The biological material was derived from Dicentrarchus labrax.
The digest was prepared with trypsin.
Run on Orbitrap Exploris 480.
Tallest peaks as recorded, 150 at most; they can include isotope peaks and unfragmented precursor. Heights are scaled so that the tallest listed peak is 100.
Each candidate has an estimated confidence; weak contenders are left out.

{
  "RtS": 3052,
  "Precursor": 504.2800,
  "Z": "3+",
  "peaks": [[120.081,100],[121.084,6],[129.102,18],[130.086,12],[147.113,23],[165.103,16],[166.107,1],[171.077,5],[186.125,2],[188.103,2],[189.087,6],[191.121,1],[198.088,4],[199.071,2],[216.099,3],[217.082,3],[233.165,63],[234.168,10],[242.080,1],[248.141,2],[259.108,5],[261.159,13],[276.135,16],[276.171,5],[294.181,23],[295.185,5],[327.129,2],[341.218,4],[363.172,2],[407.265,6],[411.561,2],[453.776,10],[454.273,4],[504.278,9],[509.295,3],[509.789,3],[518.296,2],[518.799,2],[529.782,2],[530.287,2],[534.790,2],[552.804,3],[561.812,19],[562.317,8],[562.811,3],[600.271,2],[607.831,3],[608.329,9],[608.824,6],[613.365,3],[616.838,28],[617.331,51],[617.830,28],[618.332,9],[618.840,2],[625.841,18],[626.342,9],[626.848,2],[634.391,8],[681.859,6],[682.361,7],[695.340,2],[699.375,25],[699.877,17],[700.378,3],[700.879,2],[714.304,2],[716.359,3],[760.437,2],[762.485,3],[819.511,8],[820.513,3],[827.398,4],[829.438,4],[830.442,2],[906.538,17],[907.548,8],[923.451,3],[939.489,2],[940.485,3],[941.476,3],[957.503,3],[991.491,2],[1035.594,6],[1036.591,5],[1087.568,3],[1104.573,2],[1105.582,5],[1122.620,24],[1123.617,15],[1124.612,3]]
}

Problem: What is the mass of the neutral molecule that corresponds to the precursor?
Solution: A neutral mass of 1509.818 Da follows from (m/z − 1.00728) × 3.

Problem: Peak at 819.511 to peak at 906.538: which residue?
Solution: Here the gap is 87.027, a match for serine (S) with its residue mass of 87.032.

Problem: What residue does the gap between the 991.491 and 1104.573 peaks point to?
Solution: They sit 113.082 apart, and that matches leucine or isoleucine (L/I) (residue mass 113.084).

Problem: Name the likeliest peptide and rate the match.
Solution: LFQSESGKNLLFK
Certainty: near certain
Close rivals: none

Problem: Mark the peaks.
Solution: [(147.113, "y(1) +K"), (294.181, "y(2) +F"), (407.265, "y(3) +L"), (634.391, "y(5) +NL"), (762.485, "y(6) +K"), (819.511, "y(7) +G"), (906.538, "y(8) +S"), (453.776, "y(8)++"), (1035.594, "y(9) +E"), (518.296, "y(9)++"), (1122.620, "y(10) +S"), (561.812, "y(10)++"), (625.841, "y(11)++ +Q"), (699.375, "y(12)++ +F"), (261.159, "b(2) +LF"), (991.491, "b(9)"), (1104.573, "b(10) +L"), (129.102, "y(1)-H2O"), (130.086, "y(1)-NH3"), (276.171, "y(2)-H2O"), (509.295, "y(9)-H2O++"), (509.789, "y(9)-NH3++"), (1105.582, "y(10)-NH3"), (552.804, "y(10)-H2O++"), (616.838, "y(11)-H2O++"), (617.331, "y(11)-NH3++"), (233.165, "a(2)"), (504.278, "precursor+++"), (186.125, "internal-GK"), (188.103, "internal-QS-CO"), (189.087, "internal-SE-CO"), (198.088, "internal-QS-H2O"), (199.071, "internal-SE-H2O"), (216.099, "internal-QS"), (217.082, "internal-SE"), (248.141, "internal-FQ-CO"), (276.135, "internal-FQ"), (341.218, "internal-NLL"), (120.081, "imm. F"), (121.084, "imm. F M+1"), (234.168, "a(2) M+1"), (295.185, "y(2) M+1"), (518.799, "y(9)++ M+1"), (562.317, "y(10)++ M+1"), (617.830, "y(11)-NH3++ M+1"), (618.332, "y(11)-NH3++ M+2"), (626.342, "y(11)++ M+1"), (626.848, "y(11)++ M+2"), (699.877, "y(12)++ M+1"), (700.378, "y(12)++ M+2"), (700.879, "y(12)++ M+3"), (820.513, "y(7) M+1"), (907.548, "y(8) M+1"), (1036.591, "y(9) M+1"), (1123.617, "y(10) M+1"), (1124.612, "y(10) M+2")]